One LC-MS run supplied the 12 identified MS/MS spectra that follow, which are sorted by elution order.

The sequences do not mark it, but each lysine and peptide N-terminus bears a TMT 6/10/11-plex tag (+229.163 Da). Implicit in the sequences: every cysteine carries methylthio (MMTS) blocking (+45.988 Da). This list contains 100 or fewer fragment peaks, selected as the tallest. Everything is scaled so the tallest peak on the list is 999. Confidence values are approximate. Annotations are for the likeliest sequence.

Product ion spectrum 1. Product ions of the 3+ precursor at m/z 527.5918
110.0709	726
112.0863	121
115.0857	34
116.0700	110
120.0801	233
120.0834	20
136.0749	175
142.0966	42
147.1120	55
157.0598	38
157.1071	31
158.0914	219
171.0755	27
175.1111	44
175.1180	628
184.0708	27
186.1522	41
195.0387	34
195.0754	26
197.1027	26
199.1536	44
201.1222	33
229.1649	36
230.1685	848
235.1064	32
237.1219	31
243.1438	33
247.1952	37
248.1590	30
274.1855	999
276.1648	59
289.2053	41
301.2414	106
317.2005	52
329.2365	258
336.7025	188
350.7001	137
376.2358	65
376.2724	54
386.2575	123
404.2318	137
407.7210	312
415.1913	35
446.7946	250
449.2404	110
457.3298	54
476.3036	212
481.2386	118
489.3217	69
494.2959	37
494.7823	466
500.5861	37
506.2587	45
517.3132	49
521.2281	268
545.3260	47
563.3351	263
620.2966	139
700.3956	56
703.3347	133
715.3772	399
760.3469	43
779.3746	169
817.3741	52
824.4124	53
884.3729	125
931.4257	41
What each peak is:
- y(1) +R, 175.1180
- y(5), 521.2281
- y(6) +V, 620.2966
- b(1) +V, 329.2365
- b(2) +F, 476.3036
- b(3) +S, 563.3351
- b(4) +H, 700.3956
- b(4)²⁺, 350.7001
- b(5)²⁺ +N, 407.7210
- b(6)²⁺ +M(+15.99), 481.2386
- y(1)-H2O, 157.1071
- y(1)-NH3, 158.0914
- y(7)-CH4SO, 703.3347
- y(8)-CH4SO, 817.3741
- b(3)-H2O, 545.3260
- a(1), 301.2414
- p-CH4SO³⁺, 506.2587
- imm(H), 110.0709
- imm(R-NH3), 112.0863
- imm(F), 120.0801
- tag ion, 230.1685
Candidate peptides: {"VFSHNM(+15.99)VGSSDR": 0.99}
Modified residues: oxidation on M6; Molecular formula: C63[13C]4H106N19[15N]O22S; Share of listed intensity explained: 52%; Bond coverage: 8 of 11; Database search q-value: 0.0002; Observed mass: 1579.754 Da

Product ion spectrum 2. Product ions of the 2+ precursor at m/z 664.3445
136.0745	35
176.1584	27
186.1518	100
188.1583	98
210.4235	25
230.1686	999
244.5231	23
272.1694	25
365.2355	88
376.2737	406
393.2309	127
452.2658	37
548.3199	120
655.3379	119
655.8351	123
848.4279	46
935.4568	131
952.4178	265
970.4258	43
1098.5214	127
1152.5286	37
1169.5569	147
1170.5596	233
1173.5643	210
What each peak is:
- y(1) +K, 376.2737
- y(3) +GD, 548.3199
- y(6) +GNE, 848.4279
- y(7) +S, 935.4568
- b(1) +Y, 393.2309
- b(7), 952.4178
- a(1), 365.2355
- a(2), 452.2658
- p-H2O²⁺, 655.3379
- p-NH3²⁺, 655.8351
- imm(Y), 136.0745
- tag ion, 230.1686
Candidate peptides: {"YSGNEGDK": 0.99}
Modified residues: only the fixed ones; Molecular formula: C51[13C]8H92N12[15N]2O20; Share of listed intensity explained: 70%; Bond coverage: 4 of 7; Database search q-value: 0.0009; Observed mass: 1326.674 Da

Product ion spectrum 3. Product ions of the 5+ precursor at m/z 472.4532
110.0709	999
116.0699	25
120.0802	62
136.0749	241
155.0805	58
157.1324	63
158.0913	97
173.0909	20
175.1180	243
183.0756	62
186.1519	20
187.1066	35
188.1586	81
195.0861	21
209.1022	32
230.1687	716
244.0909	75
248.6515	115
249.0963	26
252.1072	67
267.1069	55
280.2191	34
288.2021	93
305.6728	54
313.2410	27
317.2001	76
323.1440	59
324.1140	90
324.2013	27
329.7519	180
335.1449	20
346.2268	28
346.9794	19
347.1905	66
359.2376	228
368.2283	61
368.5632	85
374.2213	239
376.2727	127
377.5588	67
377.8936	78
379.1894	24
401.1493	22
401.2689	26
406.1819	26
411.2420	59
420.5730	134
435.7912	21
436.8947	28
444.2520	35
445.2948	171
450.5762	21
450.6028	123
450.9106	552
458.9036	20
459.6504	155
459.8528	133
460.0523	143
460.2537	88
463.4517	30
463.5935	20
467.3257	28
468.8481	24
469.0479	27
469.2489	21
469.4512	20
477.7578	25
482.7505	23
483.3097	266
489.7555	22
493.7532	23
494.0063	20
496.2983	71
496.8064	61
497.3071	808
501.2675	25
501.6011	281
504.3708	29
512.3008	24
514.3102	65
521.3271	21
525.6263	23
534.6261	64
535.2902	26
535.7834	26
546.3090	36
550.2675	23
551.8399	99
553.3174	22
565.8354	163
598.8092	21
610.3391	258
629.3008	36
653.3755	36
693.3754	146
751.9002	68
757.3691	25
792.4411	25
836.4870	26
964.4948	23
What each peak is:
- y(1) +R, 175.1180
- y(2) +I, 288.2021
- y(3) +A, 359.2376
- y(4) +H, 496.2983
- y(4)²⁺, 248.6515
- y(5) +G, 553.3174
- y(6) +G, 610.3391
- y(6)²⁺, 305.6728
- y(7) +M(+15.99), 757.3691
- y(7)²⁺, 379.1894
- y(11)²⁺, 550.2675
- b(1) +S, 317.2001
- b(2) +G, 374.2213
- b(5)²⁺ +VYK, 497.3071
- b(6)²⁺ +H, 565.8354
- b(6)³⁺, 377.5588
- b(7)³⁺ +E, 420.5730
- b(8)³⁺ +A, 444.2520
- b(10)²⁺ +GD, 751.9002
- b(10)³⁺, 501.6011
- b(11)³⁺ +V, 534.6261
- y(1)-NH3, 158.0913
- y(7)-CH4SO, 693.3754
- y(7)-CH4SO²⁺, 347.1905
- y(8)-CH4SO, 792.4411
- y(10)-CH4SO, 964.4948
- a(2), 346.2268
- a(3), 445.2948
- p-CH4SO⁵⁺, 459.6504
- p-H2O⁵⁺, 468.8481
- p-NH3⁵⁺, 469.0479
- int GH, 195.0861
- int HA, 209.1022
- int AGD, 244.0909
- int HE-H2O, 249.0963
- int GGH, 252.1072
- int HE, 267.1069
- int GGHA, 323.1440
- int YK, 521.3271
- imm(H), 110.0709
- imm(Y), 136.0749
- tag ion, 230.1687
- b(6)³⁺ 13C, 377.8936
- p-CH4SO⁵⁺ 13C, 459.8528
- p-CH4SO⁵⁺ 13C2, 460.0523
- p-CH4SO⁵⁺ 13C3, 460.2537
- p-NH3⁵⁺ 13C, 469.2489
- p-NH3⁵⁺ 13C2, 469.4512
Candidate peptides: {"SGVYKHEAGDVM(+15.99)GGHAIR": 0.99}
Modified residues: oxidation on M12; Molecular formula: C96[13C]8H166N28[15N]2O30S; Share of listed intensity explained: 69%; Bond coverage: 14 of 17; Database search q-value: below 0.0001; Observed mass: 2357.230 Da

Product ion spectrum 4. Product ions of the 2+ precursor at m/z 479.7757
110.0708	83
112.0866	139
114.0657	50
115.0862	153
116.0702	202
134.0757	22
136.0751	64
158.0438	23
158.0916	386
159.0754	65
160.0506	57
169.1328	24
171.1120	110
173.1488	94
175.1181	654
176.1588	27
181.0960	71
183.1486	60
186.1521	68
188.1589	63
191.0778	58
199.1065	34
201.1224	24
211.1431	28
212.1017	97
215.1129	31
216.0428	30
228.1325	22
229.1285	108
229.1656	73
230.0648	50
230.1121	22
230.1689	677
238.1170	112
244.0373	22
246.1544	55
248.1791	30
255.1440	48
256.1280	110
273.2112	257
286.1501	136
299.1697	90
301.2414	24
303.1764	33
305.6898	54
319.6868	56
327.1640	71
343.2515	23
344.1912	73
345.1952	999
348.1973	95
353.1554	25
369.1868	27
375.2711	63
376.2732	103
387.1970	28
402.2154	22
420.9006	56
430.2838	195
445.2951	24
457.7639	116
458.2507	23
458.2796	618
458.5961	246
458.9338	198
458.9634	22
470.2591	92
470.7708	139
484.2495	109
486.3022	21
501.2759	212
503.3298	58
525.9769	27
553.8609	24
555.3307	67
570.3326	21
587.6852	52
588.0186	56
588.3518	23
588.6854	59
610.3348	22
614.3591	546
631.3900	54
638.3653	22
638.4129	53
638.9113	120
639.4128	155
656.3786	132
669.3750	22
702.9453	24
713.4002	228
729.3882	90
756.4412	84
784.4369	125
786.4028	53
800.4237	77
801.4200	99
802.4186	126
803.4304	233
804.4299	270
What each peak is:
- y(1) +R, 175.1181
- y(2) +A, 246.1544
- y(3) +G, 303.1764
- y(5) +PT, 501.2759
- y(6) +L, 614.3591
- b(1) +D, 345.1952
- b(2) +L, 458.2796
- b(3) +P, 555.3307
- b(4) +T, 656.3786
- b(5) +G, 713.4002
- b(6) +A, 784.4369
- y(1)-NH3, 158.0916
- y(2)-NH3, 229.1285
- y(3)-NH3, 286.1501
- y(4)-NH3, 387.1970
- y(5)-NH3, 484.2495
- y(6)-NH3²⁺, 299.1697
- b(4)-H2O, 638.3653
- a(2), 430.2838
- a(6), 756.4412
- p-H2O²⁺, 470.7708
- int TG, 159.0754
- int PT-CO, 171.1120
- int PT-H2O, 181.0960
- int LP-CO, 183.1486
- int PT, 199.1065
- int LP, 211.1431
- int TGA-H2O, 212.1017
- int TGA, 230.1121
- int PTG-H2O, 238.1170
- int PTG, 256.1280
- int PTGA, 327.1640
- imm(R-NH3), 112.0866
- tag ion, 230.1689
Candidate peptides: {"DLPTGAR": 0.99}
Modified residues: only the fixed ones; Molecular formula: C38[13C]4H72N11[15N]O13; Share of listed intensity explained: 58%; Bond coverage: 6 of 6; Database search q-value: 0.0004; Observed mass: 957.537 Da

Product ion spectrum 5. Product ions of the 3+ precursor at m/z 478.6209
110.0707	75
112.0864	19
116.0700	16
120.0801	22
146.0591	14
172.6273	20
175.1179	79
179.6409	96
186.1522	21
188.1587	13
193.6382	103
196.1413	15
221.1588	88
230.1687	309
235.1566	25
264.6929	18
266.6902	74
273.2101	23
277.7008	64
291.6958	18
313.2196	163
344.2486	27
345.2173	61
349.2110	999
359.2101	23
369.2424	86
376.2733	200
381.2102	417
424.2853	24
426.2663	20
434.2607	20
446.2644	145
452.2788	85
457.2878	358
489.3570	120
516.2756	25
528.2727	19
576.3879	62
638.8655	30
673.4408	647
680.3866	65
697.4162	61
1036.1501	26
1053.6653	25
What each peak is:
- y(1) +K, 376.2733
- y(2) +I, 489.3570
- y(3) +S, 576.3879
- y(4) +P, 673.4408
- b(1)²⁺ +R, 193.6382
- b(4)²⁺ +M(+15.99)LD, 381.2102
- b(2)-NH3, 516.2756
- b(4)-CH4SO, 697.4162
- p-CH4SO³⁺, 457.2878
- imm(R-NH3), 112.0864
- tag ion, 230.1687
Candidate peptides: {"RM(+15.99)LDPSIK": 0.99}
Modified residues: oxidation on M2; Molecular formula: C57[13C]8H114N14[15N]2O17S; Share of listed intensity explained: 48%; Bond coverage: 5 of 7; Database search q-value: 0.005; Observed mass: 1432.841 Da

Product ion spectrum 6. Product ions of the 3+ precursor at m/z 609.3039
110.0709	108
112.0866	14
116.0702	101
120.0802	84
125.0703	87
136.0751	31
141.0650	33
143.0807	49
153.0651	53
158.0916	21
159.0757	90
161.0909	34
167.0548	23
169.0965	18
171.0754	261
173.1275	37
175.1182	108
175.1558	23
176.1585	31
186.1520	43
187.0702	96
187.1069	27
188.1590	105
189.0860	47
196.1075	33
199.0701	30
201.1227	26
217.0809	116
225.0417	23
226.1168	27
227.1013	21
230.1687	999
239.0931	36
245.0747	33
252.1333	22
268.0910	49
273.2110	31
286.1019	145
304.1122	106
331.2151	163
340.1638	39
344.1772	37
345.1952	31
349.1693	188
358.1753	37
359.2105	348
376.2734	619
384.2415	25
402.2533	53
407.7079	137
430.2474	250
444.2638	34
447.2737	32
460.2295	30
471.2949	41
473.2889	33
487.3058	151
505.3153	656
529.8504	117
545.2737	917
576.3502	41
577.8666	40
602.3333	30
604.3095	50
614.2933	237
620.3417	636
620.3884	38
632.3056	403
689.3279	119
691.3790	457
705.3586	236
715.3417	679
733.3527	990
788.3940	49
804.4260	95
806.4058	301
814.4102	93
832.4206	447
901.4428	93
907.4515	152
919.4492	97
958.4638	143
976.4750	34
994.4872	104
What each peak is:
- y(1) +K, 376.2734
- y(2) +E, 505.3153
- y(3) +D, 620.3417
- y(4) +A, 691.3790
- y(5) +D, 806.4058
- y(6) +T, 907.4515
- y(7) +S, 994.4872
- b(1) +E, 359.2105
- b(2) +A, 430.2474
- b(3) +D, 545.2737
- b(4) +S, 632.3056
- b(5) +T, 733.3527
- b(6) +V, 832.4206
- b(7) +S, 919.4492
- y(2)-H2O, 487.3058
- y(3)-H2O, 602.3333
- y(5)-H2O, 788.3940
- y(7)-H2O, 976.4750
- b(4)-H2O, 614.2933
- b(5)-H2O, 715.3417
- b(6)-H2O, 814.4102
- b(7)-H2O, 901.4428
- a(1), 331.2151
- a(2), 402.2533
- a(4), 604.3095
- a(5), 705.3586
- a(6), 804.4260
- int AD-CO, 159.0757
- int ST-CO, 161.0909
- int VS-H2O, 169.0965
- int ST-H2O, 171.0754
- int TV-CO, 173.1275
- int AD, 187.0702
- int VS, 187.1069
- int ST, 189.0860
- int TD-H2O, 199.0701
- int TV, 201.1227
- int TD, 217.0809
- int DE, 245.0747
- int DST-H2O, 286.1019
- int DST, 304.1122
- tag ion, 230.1687
Candidate peptides: {"EADSTVSTDADEK": 0.99}
Modified residues: only the fixed ones; Molecular formula: C69[13C]8H126N16[15N]2O32; Share of listed intensity explained: 82%; Bond coverage: 12 of 12; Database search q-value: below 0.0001; Observed mass: 1824.890 Da

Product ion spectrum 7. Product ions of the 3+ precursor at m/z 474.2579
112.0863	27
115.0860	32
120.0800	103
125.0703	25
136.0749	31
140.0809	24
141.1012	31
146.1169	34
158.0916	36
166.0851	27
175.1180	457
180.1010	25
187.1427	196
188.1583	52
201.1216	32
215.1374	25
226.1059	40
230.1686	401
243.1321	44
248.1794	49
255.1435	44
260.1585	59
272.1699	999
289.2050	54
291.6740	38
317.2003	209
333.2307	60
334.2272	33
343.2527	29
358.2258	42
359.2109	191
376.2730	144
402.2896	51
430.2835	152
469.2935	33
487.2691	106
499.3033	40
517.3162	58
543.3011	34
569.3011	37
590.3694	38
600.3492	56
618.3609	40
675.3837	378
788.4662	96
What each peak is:
- y(1) +R, 175.1180
- y(2) +P, 272.1699
- b(1) +S, 317.2003
- b(2) +I, 430.2835
- b(3) +S, 517.3162
- b(4) +T, 618.3609
- b(5) +G, 675.3837
- b(6) +L, 788.4662
- y(1)-NH3, 158.0916
- y(2)-NH3, 255.1435
- y(5)-CH4SO, 569.3011
- b(3)-H2O, 499.3033
- b(4)-H2O, 600.3492
- a(1), 289.2050
- a(2), 402.2896
- a(4), 590.3694
- int IS, 201.1216
- imm(R-NH3), 112.0863
- tag ion, 230.1686
Candidate peptides: {"SISTGLM(+15.99)VDPR": 0.99}
Modified residues: oxidation on M7; Molecular formula: C57[13C]4H106N15[15N]O20S; Share of listed intensity explained: 68%; Bond coverage: 8 of 10; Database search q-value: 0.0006; Observed mass: 1419.752 Da

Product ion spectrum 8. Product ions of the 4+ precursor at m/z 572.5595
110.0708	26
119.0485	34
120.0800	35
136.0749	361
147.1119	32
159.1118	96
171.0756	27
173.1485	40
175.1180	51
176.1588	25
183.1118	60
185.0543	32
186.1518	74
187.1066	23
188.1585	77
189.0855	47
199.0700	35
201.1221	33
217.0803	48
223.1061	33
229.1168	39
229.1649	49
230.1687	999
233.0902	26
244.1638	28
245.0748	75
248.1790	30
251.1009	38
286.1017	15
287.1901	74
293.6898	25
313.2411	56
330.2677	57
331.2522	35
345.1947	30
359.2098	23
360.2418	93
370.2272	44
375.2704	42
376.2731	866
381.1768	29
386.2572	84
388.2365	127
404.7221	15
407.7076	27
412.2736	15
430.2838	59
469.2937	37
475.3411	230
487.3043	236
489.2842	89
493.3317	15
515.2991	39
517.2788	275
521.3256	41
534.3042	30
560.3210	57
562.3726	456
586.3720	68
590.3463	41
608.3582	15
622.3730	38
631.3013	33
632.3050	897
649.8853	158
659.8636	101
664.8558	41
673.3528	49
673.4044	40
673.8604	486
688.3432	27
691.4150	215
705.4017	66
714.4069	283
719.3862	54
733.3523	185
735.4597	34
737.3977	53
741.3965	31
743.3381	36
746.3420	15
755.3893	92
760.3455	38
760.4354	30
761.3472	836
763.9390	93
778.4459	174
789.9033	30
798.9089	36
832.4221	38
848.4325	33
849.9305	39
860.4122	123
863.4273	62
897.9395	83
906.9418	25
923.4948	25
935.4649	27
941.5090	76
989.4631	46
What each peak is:
- y(1) +K, 376.2731
- y(2) +V, 475.3411
- y(3) +S, 562.3726
- y(4) +E, 691.4150
- y(5) +S, 778.4459
- y(6) +Y, 941.5090
- y(7)²⁺ +K, 649.8853
- y(8)²⁺ +E, 714.4069
- y(9)²⁺ +V, 763.9390
- b(1) +G, 287.1901
- b(2) +T, 388.2365
- b(3) +E, 517.2788
- b(4) +D, 632.3050
- b(5) +E, 761.3472
- b(6) +V, 860.4122
- b(7) +E, 989.4631
- b(8)²⁺ +K, 673.8604
- b(9)²⁺ +Y, 755.3893
- b(10)²⁺ +S, 798.9089
- b(11)²⁺ +E, 863.4273
- b(12)²⁺ +S, 906.9418
- y(4)-H2O, 673.4044
- y(5)-H2O, 760.4354
- y(6)-H2O, 923.4948
- y(8)-H2O²⁺, 705.4017
- b(2)-H2O, 370.2272
- b(5)-H2O, 743.3381
- b(8)-H2O²⁺, 664.8558
- b(10)-H2O²⁺, 789.9033
- b(12)-H2O²⁺, 897.9395
- a(2), 360.2418
- a(3), 489.2842
- a(5), 733.3523
- a(6), 832.4221
- int SV-CO, 159.1118
- int SV, 187.1066
- int SE-CO, 189.0855
- int SE-H2O, 199.0700
- int EV-CO, 201.1221
- int SE, 217.0803
- int YS-CO, 223.1061
- int EV, 229.1168
- int YS-H2O, 233.0902
- int ED, 245.0748
- int YS, 251.1009
- int EK-H2O, 469.2937
- int EK, 487.3043
- int KY-CO, 493.3317
- int KY, 521.3256
- int VEK, 586.3720
- int KYS-H2O, 590.3463
- int KYS, 608.3582
- int EKYS, 737.3977
- imm(Y), 136.0749
- tag ion, 230.1687
Candidate peptides: {"GTEDEVEKYSESVK": 0.99}
Modified residues: only the fixed ones; Molecular formula: C91[13C]12H166N19[15N]3O35; Share of listed intensity explained: 83%; Bond coverage: 13 of 13; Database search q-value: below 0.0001; Observed mass: 2286.209 Da

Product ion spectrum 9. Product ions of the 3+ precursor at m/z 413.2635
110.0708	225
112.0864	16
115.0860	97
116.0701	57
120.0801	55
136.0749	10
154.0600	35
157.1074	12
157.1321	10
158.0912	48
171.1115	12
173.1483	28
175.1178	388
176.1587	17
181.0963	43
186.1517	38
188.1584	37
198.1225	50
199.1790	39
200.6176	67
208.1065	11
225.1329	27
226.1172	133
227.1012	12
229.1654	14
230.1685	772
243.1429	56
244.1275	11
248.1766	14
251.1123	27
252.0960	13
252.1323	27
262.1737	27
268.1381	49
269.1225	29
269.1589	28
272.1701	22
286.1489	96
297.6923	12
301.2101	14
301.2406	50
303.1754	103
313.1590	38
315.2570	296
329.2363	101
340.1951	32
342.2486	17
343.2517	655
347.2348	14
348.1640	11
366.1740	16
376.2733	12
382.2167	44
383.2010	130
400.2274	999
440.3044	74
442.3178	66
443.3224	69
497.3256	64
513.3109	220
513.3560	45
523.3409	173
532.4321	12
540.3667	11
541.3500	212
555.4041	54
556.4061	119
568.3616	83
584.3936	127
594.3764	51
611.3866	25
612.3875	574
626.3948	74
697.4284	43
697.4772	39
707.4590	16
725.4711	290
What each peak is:
- y(1) +R, 175.1178
- y(2) +Q, 303.1754
- y(3) +P, 400.2274
- y(3)²⁺, 200.6176
- y(4) +I, 513.3109
- y(5) +I, 626.3948
- y(6) +A, 697.4284
- b(1) +L, 343.2517
- b(2) +P, 440.3044
- b(3) +T, 541.3500
- b(4) +A, 612.3875
- b(5) +I, 725.4711
- y(1)-H2O, 157.1074
- y(1)-NH3, 158.0912
- y(2)-NH3, 286.1489
- y(3)-H2O, 382.2167
- y(3)-NH3, 383.2010
- b(3)-H2O, 523.3409
- b(4)-H2O, 594.3764
- b(5)-H2O, 707.4590
- a(1), 315.2570
- a(3), 513.3560
- a(4), 584.3936
- a(5), 697.4772
- int PQ-CO, 198.1225
- int PQ, 226.1172
- imm(R-NH3), 112.0864
- tag ion, 230.1685
Candidate peptides: {"LPTAIIPQR": 0.99}
Modified residues: only the fixed ones; Molecular formula: C54[13C]4H101N14[15N]O14; Share of listed intensity explained: 75%; Bond coverage: 8 of 8; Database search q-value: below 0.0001; Observed mass: 1236.769 Da

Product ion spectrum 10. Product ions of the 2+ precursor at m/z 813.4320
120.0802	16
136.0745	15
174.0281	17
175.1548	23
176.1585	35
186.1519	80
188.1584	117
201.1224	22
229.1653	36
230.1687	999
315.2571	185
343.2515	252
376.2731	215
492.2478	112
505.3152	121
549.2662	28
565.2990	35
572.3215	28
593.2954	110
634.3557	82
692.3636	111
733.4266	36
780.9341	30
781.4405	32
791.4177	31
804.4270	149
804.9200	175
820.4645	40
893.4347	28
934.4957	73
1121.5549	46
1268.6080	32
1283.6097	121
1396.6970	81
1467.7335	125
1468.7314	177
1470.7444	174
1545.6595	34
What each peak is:
- y(1) +K, 376.2731
- y(2) +E, 505.3152
- y(3) +E, 634.3557
- y(4) +V, 733.4266
- y(5) +S, 820.4645
- y(6) +N, 934.4957
- y(9) +CTV, 1283.6097
- b(1) +L, 343.2515
- b(2) +C, 492.2478
- b(3) +T, 593.2954
- b(4) +V, 692.3636
- b(6) +NS, 893.4347
- b(8) +VE, 1121.5549
- a(1), 315.2571
- a(3), 565.2990
- p-H2O²⁺, 804.4270
- p-NH3²⁺, 804.9200
- int TV, 201.1224
- tag ion, 230.1687
Candidate peptides: {"LCTVNSVEEK": 0.99}
Modified residues: only the fixed ones; Molecular formula: C63[13C]8H122N14[15N]2O22S2; Share of listed intensity explained: 72%; Bond coverage: 9 of 9; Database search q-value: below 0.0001; Observed mass: 1624.849 Da

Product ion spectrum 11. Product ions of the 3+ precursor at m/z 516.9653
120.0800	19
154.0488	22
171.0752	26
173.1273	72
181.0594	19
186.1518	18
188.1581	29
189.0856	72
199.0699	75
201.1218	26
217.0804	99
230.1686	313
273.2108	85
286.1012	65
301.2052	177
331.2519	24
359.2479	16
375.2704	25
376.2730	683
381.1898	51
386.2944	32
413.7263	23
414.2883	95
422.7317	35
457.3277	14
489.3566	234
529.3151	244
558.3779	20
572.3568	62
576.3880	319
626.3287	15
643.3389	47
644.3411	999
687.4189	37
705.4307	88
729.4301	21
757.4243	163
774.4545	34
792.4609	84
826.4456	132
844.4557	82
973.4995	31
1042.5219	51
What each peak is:
- y(1) +K, 376.2730
- y(2) +I, 489.3566
- y(3) +S, 576.3880
- y(4) +E, 705.4307
- y(5) +S, 792.4609
- b(1) +A, 301.2052
- b(2) +L, 414.2883
- b(3) +D, 529.3151
- b(4) +D, 644.3411
- b(5) +I, 757.4243
- b(6) +S, 844.4557
- b(7) +E, 973.4995
- y(1)-NH3, 359.2479
- y(3)-H2O, 558.3779
- y(4)-H2O, 687.4189
- y(5)-H2O, 774.4545
- b(4)-H2O, 626.3287
- b(6)-H2O, 826.4456
- b(8)-H2O, 1042.5219
- a(1), 273.2108
- a(2), 386.2944
- a(5), 729.4301
- int IS-CO, 173.1273
- int SE-CO, 189.0856
- int SE-H2O, 199.0699
- int IS, 201.1218
- int SE, 217.0804
- tag ion, 230.1686
Candidate peptides: {"ALDDISESIK": 0.99}
Modified residues: only the fixed ones; Molecular formula: C62[13C]8H119N13[15N]2O23; Share of listed intensity explained: 90%; Bond coverage: 9 of 9; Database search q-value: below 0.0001; Observed mass: 1547.874 Da

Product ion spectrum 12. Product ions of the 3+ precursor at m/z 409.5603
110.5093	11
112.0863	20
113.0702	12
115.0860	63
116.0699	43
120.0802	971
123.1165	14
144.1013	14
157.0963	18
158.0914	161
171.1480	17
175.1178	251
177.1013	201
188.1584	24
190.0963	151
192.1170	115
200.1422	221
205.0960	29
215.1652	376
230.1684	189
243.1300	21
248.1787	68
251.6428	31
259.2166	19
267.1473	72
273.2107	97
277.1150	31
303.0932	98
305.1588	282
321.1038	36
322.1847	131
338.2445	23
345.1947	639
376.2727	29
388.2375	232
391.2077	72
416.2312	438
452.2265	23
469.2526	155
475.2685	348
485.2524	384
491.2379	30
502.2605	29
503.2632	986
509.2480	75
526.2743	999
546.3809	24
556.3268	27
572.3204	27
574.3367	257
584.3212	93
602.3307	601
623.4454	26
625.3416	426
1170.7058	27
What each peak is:
- y(1) +R, 175.1178
- y(2) +F, 322.1847
- y(3) +F, 469.2526
- y(4) +G, 526.2743
- y(5) +V, 625.3416
- b(1) +D, 345.1947
- b(2) +A, 416.2312
- b(3) +S, 503.2632
- b(4) +V, 602.3307
- y(1)-NH3, 158.0914
- y(2)-NH3, 305.1588
- y(3)-NH3, 452.2265
- y(4)-NH3, 509.2480
- b(3)-H2O, 485.2524
- b(4)-H2O, 584.3212
- a(2), 388.2375
- a(3), 475.2685
- a(4), 574.3367
- int VG, 157.0963
- int GF-CO, 177.1013
- int GF, 205.0960
- imm(R-NH3), 112.0863
- imm(F), 120.0802
- tag ion, 230.1684
Candidate peptides: {"DASVVGFFR": 0.99}
Modified residues: only the fixed ones; Molecular formula: C54[13C]4H88N13[15N]O15; Share of listed intensity explained: 81%; Bond coverage: 8 of 8; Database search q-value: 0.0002; Observed mass: 1225.659 Da

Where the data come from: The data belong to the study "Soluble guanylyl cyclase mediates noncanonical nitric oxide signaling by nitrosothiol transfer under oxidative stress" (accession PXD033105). Species listed for the study: Mus musculus and Rattus norvegicus. Proteolysis was carried out with trypsin. The measurements were made on Q Exactive HF.